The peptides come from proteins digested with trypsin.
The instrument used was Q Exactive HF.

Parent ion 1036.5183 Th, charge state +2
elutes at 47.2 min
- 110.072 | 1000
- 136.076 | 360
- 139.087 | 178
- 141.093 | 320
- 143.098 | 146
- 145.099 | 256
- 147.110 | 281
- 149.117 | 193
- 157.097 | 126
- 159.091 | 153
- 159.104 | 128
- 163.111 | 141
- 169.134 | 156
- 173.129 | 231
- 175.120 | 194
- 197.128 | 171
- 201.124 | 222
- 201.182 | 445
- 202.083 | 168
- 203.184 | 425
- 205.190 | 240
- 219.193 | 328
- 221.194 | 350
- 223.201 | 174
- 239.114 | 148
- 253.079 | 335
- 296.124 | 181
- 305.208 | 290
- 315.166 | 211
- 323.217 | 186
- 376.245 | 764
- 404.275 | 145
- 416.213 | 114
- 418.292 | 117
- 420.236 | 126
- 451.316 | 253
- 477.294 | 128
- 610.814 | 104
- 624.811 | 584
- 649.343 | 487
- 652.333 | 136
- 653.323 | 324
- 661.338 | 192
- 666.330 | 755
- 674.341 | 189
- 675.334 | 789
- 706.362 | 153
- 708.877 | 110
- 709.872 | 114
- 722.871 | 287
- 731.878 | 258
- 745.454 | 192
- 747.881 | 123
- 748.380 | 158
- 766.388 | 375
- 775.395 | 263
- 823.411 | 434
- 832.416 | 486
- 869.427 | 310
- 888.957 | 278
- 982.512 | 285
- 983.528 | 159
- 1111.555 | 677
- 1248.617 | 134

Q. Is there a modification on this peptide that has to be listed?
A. Yes, report an iTRAQ 8-plex tag on the N-terminus.

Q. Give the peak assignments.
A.
296.124,y2
376.245,b1
477.294,b2
649.343,b4
706.362,b5
869.427,b6
982.512,b7
1111.555,b8
1248.617,b9
624.811,b9++
675.334,b10++
731.878,b11++
775.395,b12++
832.416,b13++
888.957,b14++
666.330,b10-H2O++
722.871,b11-H2O++
766.388,b12-H2O++
823.411,b13-H2O++
173.129,int LS-CO
201.124,int LS
202.083,int SN
239.114,int HT
315.166,int LSN
416.213,int TLSN
110.072,H immonium
136.076,Y immonium

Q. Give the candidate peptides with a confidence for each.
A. [+304.2054]-ATGDGYLEHTLSNIYN
Match confidence: 99%

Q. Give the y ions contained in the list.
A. y2.

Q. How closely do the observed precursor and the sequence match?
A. The calculated m/z equals 1036.5155; accordingly, the error equals +2.7 ppm.

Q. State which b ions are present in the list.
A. b1, b2, b4, b5, b6, b7, b8, b9, b10, b11, b12, b13 and b14.